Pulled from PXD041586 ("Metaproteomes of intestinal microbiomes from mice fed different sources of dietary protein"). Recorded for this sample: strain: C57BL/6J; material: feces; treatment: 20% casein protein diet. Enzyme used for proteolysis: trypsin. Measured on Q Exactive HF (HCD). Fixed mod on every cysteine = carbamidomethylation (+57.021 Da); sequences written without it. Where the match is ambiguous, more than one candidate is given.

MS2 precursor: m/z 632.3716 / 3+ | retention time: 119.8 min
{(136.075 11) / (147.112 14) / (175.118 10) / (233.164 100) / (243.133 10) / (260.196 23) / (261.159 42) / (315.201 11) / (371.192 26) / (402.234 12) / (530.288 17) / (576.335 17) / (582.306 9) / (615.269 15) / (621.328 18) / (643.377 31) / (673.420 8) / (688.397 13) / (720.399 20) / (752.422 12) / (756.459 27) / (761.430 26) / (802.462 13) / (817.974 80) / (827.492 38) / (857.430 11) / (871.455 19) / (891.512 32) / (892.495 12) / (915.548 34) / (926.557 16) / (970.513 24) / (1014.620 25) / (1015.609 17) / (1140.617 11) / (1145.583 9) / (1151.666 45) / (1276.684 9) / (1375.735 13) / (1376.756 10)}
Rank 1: LFLEQIHVLENSLVLK (99%)
Elemental formula: C89H147N21O24
Precursor error: +0.1 ppm
Bond coverage: 10 of 15
Order not shown by the fragments: E4-I6, N11-V14
Peak annotations: 147.112 is y1 | 260.196 is y2 | 673.420 is y6 | 802.462 is y7 | 915.548 is y8 | 1014.620 is y9 | 1151.666 is y10 | 576.335 is y10^2+ | 761.430 is y13^2+ | 817.974 is y14^2+ | 891.512 is y15^2+ | 261.159 is b2 | 688.397 is y12-17^2+ | 752.422 is y13-18^2+ | 233.164 is a2 | 243.133 is int LE | 371.192 is int LEQ